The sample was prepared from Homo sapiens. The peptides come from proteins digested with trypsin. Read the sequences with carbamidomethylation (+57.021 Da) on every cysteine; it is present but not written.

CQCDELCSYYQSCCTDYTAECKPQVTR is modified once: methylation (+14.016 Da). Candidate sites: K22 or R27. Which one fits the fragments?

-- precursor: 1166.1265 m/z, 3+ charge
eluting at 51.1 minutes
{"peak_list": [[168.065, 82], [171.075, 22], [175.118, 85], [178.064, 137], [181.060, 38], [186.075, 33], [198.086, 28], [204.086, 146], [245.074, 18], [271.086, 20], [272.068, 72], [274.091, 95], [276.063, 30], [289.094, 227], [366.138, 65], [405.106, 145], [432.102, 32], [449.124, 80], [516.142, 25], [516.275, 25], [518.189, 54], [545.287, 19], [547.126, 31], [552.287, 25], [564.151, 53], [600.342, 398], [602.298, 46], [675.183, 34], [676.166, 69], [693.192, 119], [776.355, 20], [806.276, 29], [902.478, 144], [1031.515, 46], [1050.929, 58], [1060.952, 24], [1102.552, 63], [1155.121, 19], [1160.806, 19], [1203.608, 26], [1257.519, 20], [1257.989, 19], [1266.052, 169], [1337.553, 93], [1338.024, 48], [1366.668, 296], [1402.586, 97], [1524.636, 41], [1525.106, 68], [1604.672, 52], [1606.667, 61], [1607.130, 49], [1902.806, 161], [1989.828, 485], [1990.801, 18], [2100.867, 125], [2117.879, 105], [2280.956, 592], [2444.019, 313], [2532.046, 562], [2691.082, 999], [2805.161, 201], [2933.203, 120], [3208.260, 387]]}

The site that agrees with y1 at 175.118 and y5 at 600.342 is K22 and not R27. Modification site K22, peptide CQCDELCSYYQSCCTDYTAECK(me)PQVTR.

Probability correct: 90%
What each peak is:
ion	m/z
y1	175.118
y5	600.342
y7	902.478
y8	1031.515
y9	1102.552
y10	1203.608
y11	1366.668
y15	1902.806
y16	1989.828
y17	2117.879
y18	2280.956
y19	2444.019
y21	2691.082
y22(2+)	1402.586
y23	2933.203
y25	3208.260
b2	289.094
b3	449.124
b4	564.151
b5	693.192
b6	806.276
y17-NH3	2100.867
y17-NH3(2+)	1050.929
y20-NH3(2+)	1257.519
b2-H2O	271.086
b2-NH3	272.068
b3-NH3	432.102
b4-NH3	547.126
b5-H2O	675.183
b5-NH3	676.166
internal DE	245.074
internal CD	276.063
internal CDE	405.106
internal CDEL	518.189